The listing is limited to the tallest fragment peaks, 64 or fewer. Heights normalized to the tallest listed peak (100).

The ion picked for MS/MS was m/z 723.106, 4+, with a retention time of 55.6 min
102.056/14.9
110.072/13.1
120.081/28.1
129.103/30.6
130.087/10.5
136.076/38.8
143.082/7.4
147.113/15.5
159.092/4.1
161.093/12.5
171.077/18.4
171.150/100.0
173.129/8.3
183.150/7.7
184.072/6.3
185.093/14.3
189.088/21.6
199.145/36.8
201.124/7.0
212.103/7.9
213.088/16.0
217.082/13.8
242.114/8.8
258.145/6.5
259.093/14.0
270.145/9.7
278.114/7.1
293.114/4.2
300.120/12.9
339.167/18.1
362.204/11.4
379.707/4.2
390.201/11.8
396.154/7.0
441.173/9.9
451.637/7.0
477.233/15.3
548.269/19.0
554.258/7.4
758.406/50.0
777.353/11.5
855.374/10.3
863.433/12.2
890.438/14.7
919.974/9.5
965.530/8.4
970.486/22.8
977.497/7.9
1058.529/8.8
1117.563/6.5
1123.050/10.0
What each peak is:
ion	m/z
y1 +K	147.113
y3 +NE	390.201
y4 +S	477.233
y5 +A	548.269
y7 +PI	758.406
y7(2+)	379.707
y9 +PD	970.486
y10 +F	1117.563
y15(2+)	863.433
y16(2+) +L	919.974
y18(2+) +YN	1058.529
y19(2+) +E	1123.050
b2 +VV	199.145
y1-H2O	129.103
y1-NH3	130.087
y2-H2O	258.145
a2	171.150
int TS-CO	161.093
int TS-H2O	171.077
int VT-CO	173.129
int PD-CO	185.093
int TS	189.088
int VT	201.124
int PD	213.088
int SE	217.082
int EE	259.093
int YN	278.114
int EY	293.114
E immonium	102.056
H immonium	110.072
F immonium	120.081
Y immonium	136.076
Possible sequences:
1. VVTSEEEYNLLSDRHFPDPIASNEK, probability 99%
Formula: C126H193N33O45 | Theoretical neutral mass: 2888.3828 Da | Share of listed intensity explained: 77% | Cleavages seen: 12 of 24 | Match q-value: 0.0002 | Protein: Niban apoptosis regulator 1 (NIBAN1, A0A9L0THA7) | Residues the ladder does not order: T3-E6, Y8-N9, L11-H15, P17-D18, P19-I20, N23-E24

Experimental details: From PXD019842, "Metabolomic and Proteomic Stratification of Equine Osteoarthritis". Sampled organism(s): Equus caballus. Conditions of this sample: material: synovial fluid; extract: ProteoMiner depleted. Digestion of the proteins employed trypsin. The mass spectrometer used for acquisition was Q Exactive.